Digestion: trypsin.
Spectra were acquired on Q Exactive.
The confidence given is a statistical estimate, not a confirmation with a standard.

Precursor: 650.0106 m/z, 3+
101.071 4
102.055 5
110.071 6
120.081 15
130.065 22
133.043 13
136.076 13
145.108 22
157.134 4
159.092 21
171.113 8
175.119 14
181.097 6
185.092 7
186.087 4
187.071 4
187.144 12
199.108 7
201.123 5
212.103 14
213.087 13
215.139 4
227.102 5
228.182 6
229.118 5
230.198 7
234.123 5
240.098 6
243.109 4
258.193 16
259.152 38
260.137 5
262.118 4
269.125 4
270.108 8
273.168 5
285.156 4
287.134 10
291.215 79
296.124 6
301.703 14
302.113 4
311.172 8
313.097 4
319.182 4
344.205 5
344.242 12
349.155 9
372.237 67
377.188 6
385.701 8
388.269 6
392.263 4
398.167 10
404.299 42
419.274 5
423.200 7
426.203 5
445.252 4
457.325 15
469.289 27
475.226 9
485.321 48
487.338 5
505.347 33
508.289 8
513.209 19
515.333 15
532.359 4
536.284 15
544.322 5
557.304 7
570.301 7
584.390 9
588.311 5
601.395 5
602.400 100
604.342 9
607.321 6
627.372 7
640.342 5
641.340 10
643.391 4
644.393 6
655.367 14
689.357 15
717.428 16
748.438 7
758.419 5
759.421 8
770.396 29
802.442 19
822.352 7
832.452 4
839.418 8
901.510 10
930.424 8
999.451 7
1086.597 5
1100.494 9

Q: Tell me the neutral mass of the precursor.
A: (m/z − 1.00728) × 3 = 1947.010 Da.

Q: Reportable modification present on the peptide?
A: Yes, modified as follows: an iTRAQ 4-plex tag on the N-terminus, carbamidomethylation on C6 and an iTRAQ 4-plex tag on K14.

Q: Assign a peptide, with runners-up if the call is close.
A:
1) (itraq4)-LPNWDC(cam)STLDPTIK(itraq4), 99%

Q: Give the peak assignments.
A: y1 (291.215), y2 (404.299), y3 (505.347), y4 (602.400), y4++ (301.703), y5 (717.428), b1 (258.193), b3 (469.289), b4 (655.367), b5 (770.396), b6 (930.424), y3-H2O (487.338), y4-H2O (584.390), b7-H2O (999.451), b8-H2O (1100.494), a1 (230.198), a4 (627.372), PNWD internal (513.209), imm. C(cam) (133.043), imm. W (159.092), intact tag (145.108)

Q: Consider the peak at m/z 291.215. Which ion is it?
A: Ion: y1. m/z: 291.215. Corresponds to the last residue (K), charge 1+.

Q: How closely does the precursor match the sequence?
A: The error is +4.3 ppm relative to the theoretical m/z of 650.0078.

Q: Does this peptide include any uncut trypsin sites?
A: Count: 0.